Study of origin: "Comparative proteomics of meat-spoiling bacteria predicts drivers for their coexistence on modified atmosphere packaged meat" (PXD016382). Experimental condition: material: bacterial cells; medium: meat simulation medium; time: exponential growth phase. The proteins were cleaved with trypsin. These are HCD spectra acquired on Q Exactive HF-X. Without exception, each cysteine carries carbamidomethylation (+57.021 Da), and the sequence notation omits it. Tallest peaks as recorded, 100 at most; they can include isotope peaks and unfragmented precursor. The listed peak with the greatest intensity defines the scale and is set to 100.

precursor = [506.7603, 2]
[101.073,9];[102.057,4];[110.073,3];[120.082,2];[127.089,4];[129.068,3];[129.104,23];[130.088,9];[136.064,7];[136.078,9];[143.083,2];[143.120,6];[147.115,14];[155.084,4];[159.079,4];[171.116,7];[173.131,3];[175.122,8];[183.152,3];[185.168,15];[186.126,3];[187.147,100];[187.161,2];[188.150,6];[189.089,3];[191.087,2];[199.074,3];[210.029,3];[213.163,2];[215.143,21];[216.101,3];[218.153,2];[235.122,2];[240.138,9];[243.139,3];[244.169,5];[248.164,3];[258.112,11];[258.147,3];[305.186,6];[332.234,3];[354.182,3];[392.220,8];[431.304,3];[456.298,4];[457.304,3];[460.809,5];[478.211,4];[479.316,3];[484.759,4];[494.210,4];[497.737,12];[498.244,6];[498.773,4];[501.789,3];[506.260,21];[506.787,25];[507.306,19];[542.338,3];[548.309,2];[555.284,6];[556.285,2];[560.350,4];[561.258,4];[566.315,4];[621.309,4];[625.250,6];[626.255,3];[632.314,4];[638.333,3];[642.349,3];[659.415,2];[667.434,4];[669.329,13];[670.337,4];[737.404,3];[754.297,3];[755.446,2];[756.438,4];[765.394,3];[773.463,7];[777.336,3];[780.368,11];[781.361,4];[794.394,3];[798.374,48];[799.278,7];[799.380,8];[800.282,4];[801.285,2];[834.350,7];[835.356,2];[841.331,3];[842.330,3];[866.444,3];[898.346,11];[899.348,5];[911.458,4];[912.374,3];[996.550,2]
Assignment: TLENYSSAK
Confidence: 0.99
Lower-ranked matches: none in contention
Molecular formula: C43H69N11O17 | Calculated mass: 1011.4873 Da | Precursor mass error: +18.5 ppm | Intensity explained: 45% | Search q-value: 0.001 | Species: Brochothrix thermosphacta | Peptide ends: one end was not made by the enzyme
Fragment assignments:
| m/z | ion |
|---|---|
| 102.057 | immonium E |
| 129.104 | y1-H2O+ |
| 130.088 | y1-NH3+ |
| 136.078 | immonium Y |
| 147.115 | y1+ |
| 159.079 | internal SA |
| 187.147 | a2+ |
| 188.150 | a2+ isotope |
| 215.143 | b2+ |
| 218.153 | y2+ |
| 243.139 | internal LE |
| 305.186 | y3+ |
| 392.220 | y4+ |
| 498.244 | precursor-NH3++ |
| 555.284 | y5+ |
| 556.285 | y5+ isotope |
| 669.329 | y6+ |
| 670.337 | y6+ isotope |
| 780.368 | y7-H2O+ |
| 798.374 | y7+ |
| 799.380 | y7+ isotope |
| 911.458 | y8+ |